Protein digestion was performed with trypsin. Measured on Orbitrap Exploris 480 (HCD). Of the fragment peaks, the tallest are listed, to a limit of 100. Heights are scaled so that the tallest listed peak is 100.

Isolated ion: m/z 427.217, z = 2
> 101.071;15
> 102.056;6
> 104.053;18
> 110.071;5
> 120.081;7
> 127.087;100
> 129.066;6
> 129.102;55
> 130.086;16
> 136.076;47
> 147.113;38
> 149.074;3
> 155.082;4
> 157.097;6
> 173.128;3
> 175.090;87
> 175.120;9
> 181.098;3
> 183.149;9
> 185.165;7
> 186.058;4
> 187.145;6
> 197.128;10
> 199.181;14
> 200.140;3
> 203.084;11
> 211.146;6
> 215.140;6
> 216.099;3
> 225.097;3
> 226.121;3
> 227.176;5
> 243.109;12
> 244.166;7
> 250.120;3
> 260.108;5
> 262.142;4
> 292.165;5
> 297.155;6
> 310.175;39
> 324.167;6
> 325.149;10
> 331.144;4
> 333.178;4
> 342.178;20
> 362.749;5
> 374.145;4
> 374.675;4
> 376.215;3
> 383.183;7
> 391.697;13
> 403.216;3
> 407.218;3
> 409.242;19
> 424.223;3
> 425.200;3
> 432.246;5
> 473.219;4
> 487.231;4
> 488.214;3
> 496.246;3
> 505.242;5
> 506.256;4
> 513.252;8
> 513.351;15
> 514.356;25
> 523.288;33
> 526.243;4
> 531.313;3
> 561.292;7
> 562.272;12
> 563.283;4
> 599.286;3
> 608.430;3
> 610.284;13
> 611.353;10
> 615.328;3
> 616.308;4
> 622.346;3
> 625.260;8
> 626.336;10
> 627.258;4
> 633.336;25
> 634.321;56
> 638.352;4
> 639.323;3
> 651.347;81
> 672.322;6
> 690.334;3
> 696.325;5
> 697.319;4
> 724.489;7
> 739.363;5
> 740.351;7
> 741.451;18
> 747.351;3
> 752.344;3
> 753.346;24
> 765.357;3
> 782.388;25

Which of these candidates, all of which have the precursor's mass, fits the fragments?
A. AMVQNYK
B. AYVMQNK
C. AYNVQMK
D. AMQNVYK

D
Matching the b and y ions to the spectrum gives 7 for A, 3 for B, 3 for C and 9 for D.

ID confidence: 99%
What each peak is:
* 101.071 = imm Q
* 104.053 = imm M
* 129.102 = y1-H2O
* 130.086 = y1-NH3
* 136.076 = imm Y
* 147.113 = y1
* 175.090 = a2
* 203.084 = b2
* 243.109 = int(QN)
* 260.108 = int(MQ)
* 292.165 = y2-H2O
* 310.175 = y2
* 331.144 = b3
* 342.178 = int(QNV)
* 383.183 = y6-NH3 2+
* 391.697 = y6 2+
* 409.242 = y3
* 473.219 = int(MQNV)
* 505.242 = int(QNVY)
* 506.256 = y4-NH3
* 523.288 = y4
* 526.243 = b5-H2O
* 634.321 = y5-NH3
* 651.347 = y5
* 765.357 = y6-NH3
* 782.388 = y6